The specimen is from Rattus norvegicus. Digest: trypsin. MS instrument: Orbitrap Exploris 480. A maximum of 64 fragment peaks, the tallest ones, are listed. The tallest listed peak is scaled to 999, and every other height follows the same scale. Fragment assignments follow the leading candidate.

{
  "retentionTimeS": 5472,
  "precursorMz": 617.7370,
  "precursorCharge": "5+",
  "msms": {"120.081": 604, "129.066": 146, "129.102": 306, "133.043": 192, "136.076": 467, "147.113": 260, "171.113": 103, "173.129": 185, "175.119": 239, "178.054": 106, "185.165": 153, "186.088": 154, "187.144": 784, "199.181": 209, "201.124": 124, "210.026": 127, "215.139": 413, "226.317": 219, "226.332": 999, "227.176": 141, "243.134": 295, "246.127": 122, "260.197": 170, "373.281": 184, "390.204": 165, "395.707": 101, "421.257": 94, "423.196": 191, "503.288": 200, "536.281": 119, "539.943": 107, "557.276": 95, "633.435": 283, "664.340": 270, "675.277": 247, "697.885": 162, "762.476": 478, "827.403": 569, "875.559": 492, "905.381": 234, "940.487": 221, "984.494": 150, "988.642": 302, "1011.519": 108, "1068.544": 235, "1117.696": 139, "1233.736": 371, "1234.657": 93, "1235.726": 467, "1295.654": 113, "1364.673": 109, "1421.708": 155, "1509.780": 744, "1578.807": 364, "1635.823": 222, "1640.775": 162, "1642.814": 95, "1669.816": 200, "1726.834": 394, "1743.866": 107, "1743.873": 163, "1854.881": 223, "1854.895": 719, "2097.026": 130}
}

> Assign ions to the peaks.
120.081: immonium F
129.102: y1-H2O
133.043: immonium C(cam)
136.076: immonium Y
147.113: y1
186.088: internal GQ
187.144: y3++
199.181: internal IL-CO
215.139: b2
227.176: internal IL
243.134: internal LE
260.197: y2
373.281: y3
390.204: internal LEF
503.288: internal ILEF
557.276: b15+++
633.435: y5
697.885: b13++
762.476: y6
875.559: y7
984.494: b18++
988.642: y8
1117.696: y9
1509.780: b14
1669.816: b15
1726.834: b16
1854.895: b17
2097.026: b19

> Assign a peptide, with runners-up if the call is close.
TLEGGRKPLHYAADC[Carbamidomethyl]GQLEILEFLLLK (prob. 99%)

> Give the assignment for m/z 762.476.
m/z 762.476, ion y6, the last 6 residues (EFLLLK), charge 1+.

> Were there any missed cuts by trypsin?
n = 1; after R6.

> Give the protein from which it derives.
Myotrophin (Mtpn, P62775), residues 31 to 57.

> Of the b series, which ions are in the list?
b2, b13, b14, b15, b16, b17, b18 and b19.